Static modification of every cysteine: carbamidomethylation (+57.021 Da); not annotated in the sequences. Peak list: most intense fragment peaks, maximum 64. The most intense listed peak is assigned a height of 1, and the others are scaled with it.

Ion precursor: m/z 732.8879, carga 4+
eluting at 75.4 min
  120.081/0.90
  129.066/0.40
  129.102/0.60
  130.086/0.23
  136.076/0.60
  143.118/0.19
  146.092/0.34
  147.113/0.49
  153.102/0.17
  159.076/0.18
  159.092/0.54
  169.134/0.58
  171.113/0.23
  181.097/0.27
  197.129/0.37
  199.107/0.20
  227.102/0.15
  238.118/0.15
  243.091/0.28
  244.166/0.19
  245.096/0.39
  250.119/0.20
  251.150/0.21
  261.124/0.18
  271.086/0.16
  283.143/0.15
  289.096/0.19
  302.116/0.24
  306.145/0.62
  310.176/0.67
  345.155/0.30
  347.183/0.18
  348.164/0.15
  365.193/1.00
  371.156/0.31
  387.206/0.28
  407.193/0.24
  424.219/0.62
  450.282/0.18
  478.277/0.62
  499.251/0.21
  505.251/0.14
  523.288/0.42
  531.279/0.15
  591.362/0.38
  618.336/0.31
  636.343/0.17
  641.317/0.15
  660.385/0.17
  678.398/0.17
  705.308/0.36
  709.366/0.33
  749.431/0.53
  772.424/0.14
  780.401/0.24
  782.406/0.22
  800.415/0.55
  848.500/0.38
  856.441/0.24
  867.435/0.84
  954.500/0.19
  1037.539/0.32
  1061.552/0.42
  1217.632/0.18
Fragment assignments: 147.113 (y1+ +K) | 310.176 (y2+ +Y) | 424.219 (y3+ +N) | 523.288 (y4+ +V) | 709.366 (y5+ +W) | 780.401 (y6+ +A) | 867.435 (y7+ +S) | 1037.539 (y9+ +GI) | 641.317 (y11++ +PM[+15.9949]) | 365.193 (b3+ +LNH) | 478.277 (b4+ +L) | 591.362 (b5+ +L) | 678.398 (b6+ +S) | 749.431 (b7+ +A) | 848.500 (b8+ +V) | 129.102 (y1-H2O+) | 130.086 (y1-NH3+) | 407.193 (y3-NH3+) | 1217.632 (y11-CH4SO+) | 347.183 (b3-H2O+) | 348.164 (b3-NH3+) | 660.385 (b6-H2O+) | 450.282 (a4+) | 143.118 (int. AV-CO) | 159.076 (int. SA) | 169.134 (int. VP-CO) | 171.113 (int. AV) | 181.097 (int. PT-H2O) | 197.129 (int. VP) | 199.107 (int. PT) | 245.096 (int. PM[+15.9949]) | 251.150 (int. HL) | 302.116 (int. PM[+15.9949]G) | 345.155 (int. SAW) | 371.156 (int. PTGD) | 499.251 (int. PTGDK) | 136.076 (Imm-Y) | 159.092 (Imm-W)
Match: LNHLLSAVPTGDKSTLPM[+15.9949]GISAWVNYK [very high]
Formula: C132H210N34O39S
Calculated mass: 2927.5215 Da
Share of listed intensity explained: 66%
Bond coverage: 15 of 26
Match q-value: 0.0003
Precursor neutral mass: 2927.522 Da
Order not shown by the fragments: L1-H3, P9-L16, P17-M18, G19-I20

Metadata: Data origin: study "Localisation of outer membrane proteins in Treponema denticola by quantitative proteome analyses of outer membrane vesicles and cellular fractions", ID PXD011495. Organism(s): Treponema denticola ATCC 35405. Sample conditions: strain: ATCC 35405. Digestion: trypsin. Instrument: Q Exactive.